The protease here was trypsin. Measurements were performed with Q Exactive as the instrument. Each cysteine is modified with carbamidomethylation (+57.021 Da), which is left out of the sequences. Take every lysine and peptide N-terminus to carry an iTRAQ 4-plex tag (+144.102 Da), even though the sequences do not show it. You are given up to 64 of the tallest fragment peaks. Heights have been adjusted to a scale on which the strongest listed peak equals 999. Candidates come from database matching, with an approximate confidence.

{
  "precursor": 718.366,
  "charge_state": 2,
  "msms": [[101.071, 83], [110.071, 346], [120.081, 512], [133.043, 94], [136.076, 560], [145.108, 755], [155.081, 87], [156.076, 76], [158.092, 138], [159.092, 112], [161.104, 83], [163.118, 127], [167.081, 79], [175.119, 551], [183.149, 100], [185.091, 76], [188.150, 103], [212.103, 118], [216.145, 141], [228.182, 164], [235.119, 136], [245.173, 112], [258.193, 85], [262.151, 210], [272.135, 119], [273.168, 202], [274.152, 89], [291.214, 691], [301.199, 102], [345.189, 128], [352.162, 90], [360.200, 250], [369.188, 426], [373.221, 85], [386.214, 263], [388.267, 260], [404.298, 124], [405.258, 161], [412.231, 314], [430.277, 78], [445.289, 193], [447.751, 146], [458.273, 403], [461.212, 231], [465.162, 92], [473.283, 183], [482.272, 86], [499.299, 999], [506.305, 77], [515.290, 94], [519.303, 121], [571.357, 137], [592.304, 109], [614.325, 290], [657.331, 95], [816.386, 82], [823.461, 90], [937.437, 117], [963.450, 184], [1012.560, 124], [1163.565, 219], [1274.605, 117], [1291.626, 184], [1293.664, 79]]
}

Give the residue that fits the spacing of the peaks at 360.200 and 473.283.
The peaks are 113.083 apart, matching leucine or isoleucine (L/I) with residue mass 113.084.

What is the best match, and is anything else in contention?
QSIFSDDLPNR, probability 0.99

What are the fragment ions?
immonium Q 101.071
immonium F 120.081
whole tag 145.108
y1-NH3+ 158.092
y1+ 175.119
a1+ 245.173
y2-NH3+ 272.135
b1+ 273.168
b2+ 360.200
y3-NH3+ 369.188
y3+ 386.214
a3+ 445.289
FSDD internal 465.162
b3+ 473.283
y4-NH3+ 482.272
y4+ 499.299
y5+ 614.325
y7+ 816.386
b7+ 937.437
y8+ 963.450
y10+ 1163.565

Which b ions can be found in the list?
b1, b2, b3 and b7.

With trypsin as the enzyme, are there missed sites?
The peptide contains none.